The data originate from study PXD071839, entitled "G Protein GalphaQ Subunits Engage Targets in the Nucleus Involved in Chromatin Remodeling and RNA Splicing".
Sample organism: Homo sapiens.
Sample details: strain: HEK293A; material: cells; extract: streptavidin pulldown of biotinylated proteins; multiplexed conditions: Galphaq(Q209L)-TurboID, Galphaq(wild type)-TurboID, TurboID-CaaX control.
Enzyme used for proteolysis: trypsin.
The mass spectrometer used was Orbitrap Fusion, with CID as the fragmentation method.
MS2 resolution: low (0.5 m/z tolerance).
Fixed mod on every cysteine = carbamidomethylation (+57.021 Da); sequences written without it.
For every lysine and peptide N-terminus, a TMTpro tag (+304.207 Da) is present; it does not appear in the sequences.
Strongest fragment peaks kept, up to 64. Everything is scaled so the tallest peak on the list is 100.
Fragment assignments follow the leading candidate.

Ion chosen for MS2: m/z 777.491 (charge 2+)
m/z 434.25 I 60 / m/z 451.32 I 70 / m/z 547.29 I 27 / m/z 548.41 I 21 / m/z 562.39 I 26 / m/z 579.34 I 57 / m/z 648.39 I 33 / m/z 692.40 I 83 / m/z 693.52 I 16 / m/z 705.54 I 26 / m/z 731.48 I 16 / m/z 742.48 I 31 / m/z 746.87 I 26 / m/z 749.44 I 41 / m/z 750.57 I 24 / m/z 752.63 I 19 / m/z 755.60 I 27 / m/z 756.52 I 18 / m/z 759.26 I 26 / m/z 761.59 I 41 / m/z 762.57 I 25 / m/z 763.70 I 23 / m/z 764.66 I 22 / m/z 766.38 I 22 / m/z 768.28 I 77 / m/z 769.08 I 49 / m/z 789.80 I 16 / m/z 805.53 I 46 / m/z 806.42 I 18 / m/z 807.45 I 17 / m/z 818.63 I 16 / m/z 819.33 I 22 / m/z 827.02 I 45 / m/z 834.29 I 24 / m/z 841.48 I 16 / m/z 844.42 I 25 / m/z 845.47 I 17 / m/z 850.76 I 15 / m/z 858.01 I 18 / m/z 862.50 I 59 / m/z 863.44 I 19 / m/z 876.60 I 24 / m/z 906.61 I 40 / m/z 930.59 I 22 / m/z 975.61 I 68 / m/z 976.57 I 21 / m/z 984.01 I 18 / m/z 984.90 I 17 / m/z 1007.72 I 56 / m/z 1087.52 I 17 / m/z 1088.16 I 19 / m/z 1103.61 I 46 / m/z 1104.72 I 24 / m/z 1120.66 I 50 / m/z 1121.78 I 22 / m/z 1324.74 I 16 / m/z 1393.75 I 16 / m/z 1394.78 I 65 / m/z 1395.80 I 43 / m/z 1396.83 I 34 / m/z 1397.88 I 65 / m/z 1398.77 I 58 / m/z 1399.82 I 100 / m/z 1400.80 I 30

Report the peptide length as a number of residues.
Length: 8 residues.

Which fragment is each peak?
451.32: y1 +K | 579.34: y2 +Q | 692.40: y3 +L | 805.53: y4 +L | 906.61: y5 +T | 1007.72: y6 +T | 1120.66: y7 +L | 434.25: b1 +E | 547.29: b2 +L | 648.39: b3 +T | 749.44: b4 +T | 862.50: b5 +L | 975.61: b6 +L | 1103.61: b7 +Q | 562.39: y2-NH3 | 731.48: b4-H2O | 844.42: b5-H2O | 768.28: parent-H2O++ | 693.52: y3 M+1 | 750.57: b4 M+1 | 806.42: y4 M+1 | 845.47: b5-H2O M+1 | 863.44: b5 M+1 | 976.57: b6 M+1 | 1104.72: b7 M+1 | 1121.78: y7 M+1

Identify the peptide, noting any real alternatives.
ELTTLLQK 0.99